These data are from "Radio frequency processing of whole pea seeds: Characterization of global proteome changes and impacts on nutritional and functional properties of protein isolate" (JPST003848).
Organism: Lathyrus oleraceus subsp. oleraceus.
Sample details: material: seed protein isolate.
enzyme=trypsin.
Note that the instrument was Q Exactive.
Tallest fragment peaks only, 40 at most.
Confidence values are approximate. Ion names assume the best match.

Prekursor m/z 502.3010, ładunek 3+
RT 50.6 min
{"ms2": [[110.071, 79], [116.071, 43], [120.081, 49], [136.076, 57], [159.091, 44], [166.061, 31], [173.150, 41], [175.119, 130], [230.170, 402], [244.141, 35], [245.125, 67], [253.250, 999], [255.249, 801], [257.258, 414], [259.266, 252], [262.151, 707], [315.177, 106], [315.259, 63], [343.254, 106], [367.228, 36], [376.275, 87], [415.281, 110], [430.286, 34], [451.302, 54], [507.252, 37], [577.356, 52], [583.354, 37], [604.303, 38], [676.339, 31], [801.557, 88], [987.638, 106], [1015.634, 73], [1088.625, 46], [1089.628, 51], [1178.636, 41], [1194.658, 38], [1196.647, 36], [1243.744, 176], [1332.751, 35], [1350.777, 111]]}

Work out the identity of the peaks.
y1 175.119
y2 262.151
y5 676.339
b1 343.254
b3++ 415.281
b4 1015.634
b6 1243.744
y2-H2O 244.141
y2-NH3 245.125
a1 315.259
a3 801.557
a4 987.638
imm. W 159.091
cleaved tag 230.170

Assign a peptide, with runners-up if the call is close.
(tmt)-IK(tmt)EWLDSR, probability 0.98

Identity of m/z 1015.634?
m/z 1015.634 = b4; the first 4 residues (IKEW), charge 1+.

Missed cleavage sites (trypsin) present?
Yes; the enzyme missed 1, after K2.